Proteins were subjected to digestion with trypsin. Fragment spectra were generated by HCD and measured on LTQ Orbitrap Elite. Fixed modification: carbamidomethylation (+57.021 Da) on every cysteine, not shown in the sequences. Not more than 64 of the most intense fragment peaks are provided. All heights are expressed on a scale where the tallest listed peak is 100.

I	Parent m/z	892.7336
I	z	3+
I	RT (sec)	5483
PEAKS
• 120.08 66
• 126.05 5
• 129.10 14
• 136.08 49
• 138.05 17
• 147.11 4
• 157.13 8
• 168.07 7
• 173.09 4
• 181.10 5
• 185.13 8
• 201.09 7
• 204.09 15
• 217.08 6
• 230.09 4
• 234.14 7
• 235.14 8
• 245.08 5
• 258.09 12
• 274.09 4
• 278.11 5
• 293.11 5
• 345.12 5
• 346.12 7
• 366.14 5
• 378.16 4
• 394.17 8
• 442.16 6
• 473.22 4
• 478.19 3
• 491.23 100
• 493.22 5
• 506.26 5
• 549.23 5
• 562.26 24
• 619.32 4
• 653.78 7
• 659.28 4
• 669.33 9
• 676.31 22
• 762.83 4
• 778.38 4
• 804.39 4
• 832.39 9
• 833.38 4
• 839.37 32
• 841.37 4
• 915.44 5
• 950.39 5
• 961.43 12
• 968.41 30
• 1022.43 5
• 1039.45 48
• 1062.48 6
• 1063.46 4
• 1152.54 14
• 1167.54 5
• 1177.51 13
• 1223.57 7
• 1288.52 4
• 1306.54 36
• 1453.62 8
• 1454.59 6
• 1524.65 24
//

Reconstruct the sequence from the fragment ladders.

Neutral precursor mass: 2675.179 Da, from m/z 892.7336 at charge 3+.

y series, read from the C-terminus, beginning at water plus a proton (19.018):
y1 147.11: +128.09 = K
y2 234.14: +87.03 = S
y3 394.17: +160.03 = C(+57.02)
y4 491.23: +97.06 = P
y5 562.26: +71.03 = A
y6 676.31: +114.05 = N
y7 839.37: +163.06 = Y
y8 968.41: +129.04 = E
y9 1039.45: +71.04 = A
y10 1152.54: +113.09 = L/I
y11 1223.57: +71.03 = A
Intact peptide (MH+) less the final y ion: 1452.62 = unidentified residues

Series: b; read from: N-terminus; start: a proton (1.007):
b? 506.26: +505.25 = unidentified residues
b? 669.33: +163.07 = Y
b? 832.39: +163.06 = Y
b? 961.43: +129.04 = E
b? 1062.48: +101.05 = T
b? 1177.51: +115.03 = D
b? 1306.54: +129.03 = E
b? 1453.62: +147.08 = F
b? 1524.65: +71.03 = A

Together the steps give [505.25]YYETDEFALAEYNAPCSK, with each open stretch written as its mass. Read L as L or I.

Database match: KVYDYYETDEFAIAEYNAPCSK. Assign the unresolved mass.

505.25: KVYD, 505.254 by calculation
Its calculated mass is 2675.174 Da, and the precursor gives 2675.179.

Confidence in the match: 0.99
Annotated peaks:
ion	m/z
immonium F	120.08
y1-H2O+	129.10
immonium Y	136.08
y1+	147.11
AI-CO internal	157.13
AE-CO internal	173.09
AI internal	185.13
AE internal	201.09
TD internal	217.08
PC-CO internal	230.09
y2+	234.14
DE internal	245.08
PC internal	258.09
YE internal	293.11
PCS internal	345.12
ETD internal	346.12
VYD internal	378.16
y3+	394.17
YDY internal	442.16
y4-H2O+	473.22
AEYN internal	478.19
y4+	491.23
b4+	506.26
y5+	562.26
b10++	653.78
y6-NH3+	659.28
b5+	669.33
y6+	676.31
b12++	762.83
a6+	804.39
b6+	832.39
y7+	839.37
b7+	961.43
y8+	968.41
y9-NH3+	1022.43
y9+	1039.45
b8+	1062.48
y10+	1152.54
b9+	1177.51
y11+	1223.57
b10-H2O+	1288.52
b10+	1306.54
b11+	1453.62
b12+	1524.65